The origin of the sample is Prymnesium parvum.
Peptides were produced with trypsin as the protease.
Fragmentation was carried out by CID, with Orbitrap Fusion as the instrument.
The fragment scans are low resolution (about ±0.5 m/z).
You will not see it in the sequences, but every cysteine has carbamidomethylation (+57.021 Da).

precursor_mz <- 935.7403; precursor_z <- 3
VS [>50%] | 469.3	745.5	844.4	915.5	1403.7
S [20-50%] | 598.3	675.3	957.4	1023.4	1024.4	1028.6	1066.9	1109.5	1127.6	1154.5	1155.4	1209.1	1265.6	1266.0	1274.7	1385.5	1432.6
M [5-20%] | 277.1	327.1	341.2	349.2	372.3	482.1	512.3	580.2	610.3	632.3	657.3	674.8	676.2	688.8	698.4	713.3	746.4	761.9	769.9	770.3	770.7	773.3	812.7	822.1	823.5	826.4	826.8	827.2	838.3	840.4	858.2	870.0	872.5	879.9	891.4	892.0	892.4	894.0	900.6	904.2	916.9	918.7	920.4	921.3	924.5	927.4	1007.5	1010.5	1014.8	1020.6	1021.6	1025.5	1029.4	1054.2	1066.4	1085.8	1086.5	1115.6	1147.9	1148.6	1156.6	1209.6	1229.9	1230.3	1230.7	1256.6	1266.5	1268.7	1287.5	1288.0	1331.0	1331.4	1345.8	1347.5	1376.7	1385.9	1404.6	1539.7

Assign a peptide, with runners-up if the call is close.
IYIDMNNRPEEYLMSNM(ox)YYDSK
ID confidence: 0.85
Other contenders: IYIDMNNRPEEYLM(ox)SNMYYDSK (confidence 0.15)

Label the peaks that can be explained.
b2 at 277.1, y3 at 349.2, b3-H2O at 372.3, y4 at 512.3, y5-H2O at 657.3, y5 at 675.3, y5 13C at 676.2, b11++ at 688.8, b12++ at 770.3, b13++ at 826.8, b14++ at 892.0, b8 at 1020.6, y8 at 1023.4, y16++ at 1028.6, y17++ at 1085.8, y9 at 1154.5, y9 13C at 1155.4

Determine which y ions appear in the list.
y3, y4, y5, y8, y9, y16 and y17.

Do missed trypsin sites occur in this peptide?
Missed sites: 0.